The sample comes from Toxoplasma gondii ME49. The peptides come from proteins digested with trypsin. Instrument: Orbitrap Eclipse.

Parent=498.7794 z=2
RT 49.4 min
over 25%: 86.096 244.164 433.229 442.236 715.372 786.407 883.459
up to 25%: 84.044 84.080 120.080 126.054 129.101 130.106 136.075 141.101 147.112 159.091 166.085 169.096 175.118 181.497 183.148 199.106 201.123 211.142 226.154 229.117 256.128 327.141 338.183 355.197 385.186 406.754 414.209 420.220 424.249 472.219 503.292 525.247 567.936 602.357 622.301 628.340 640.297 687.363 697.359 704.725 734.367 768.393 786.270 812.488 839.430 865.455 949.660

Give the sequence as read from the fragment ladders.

Taking the precursor at m/z 498.7794 with its charge of 2+, we get a neutral mass of 995.544 Da.

y ladder as read from the C-terminus, with water plus a proton (19.018) as the base:
y1 147.112: +128.094 = K
y2 244.164: +97.052 = P
y? 628.340: +384.176 = residues left unassigned
y? 715.372: +87.032 = S
y? 786.407: +71.035 = A
y? 883.459: +97.052 = P
Last y -> MH+ (whole peptide): 113.09 = L/I

Reading, N- to C-terminus: LPAS[gap 384.176]PK (unresolved stretches are given as masses). Read L as L or I.

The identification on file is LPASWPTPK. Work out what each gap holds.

- WPT: calculated 384.180, observed 384.176
The peptide's calculated mass is 995.544 Da.

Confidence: 0.99
Ions assigned:
147.112 y1
244.164 y2
628.340 y5
715.372 y6
786.407 y7
883.459 y8
442.236 y8++
211.142 b2
129.101 y1-H2O
226.154 y2-H2O
424.249 y4-H2O
697.359 y6-H2O
768.393 y7-H2O
865.455 y8-H2O
433.229 y8-H2O++
183.148 a2
141.101 int. PA-CO
169.096 int. PA
199.106 int. PT
256.128 int. PAS
385.186 int. WPT
84.080 imm. K-NH3
86.096 imm. L/I
159.091 imm. W
130.106 y1-H2O 13C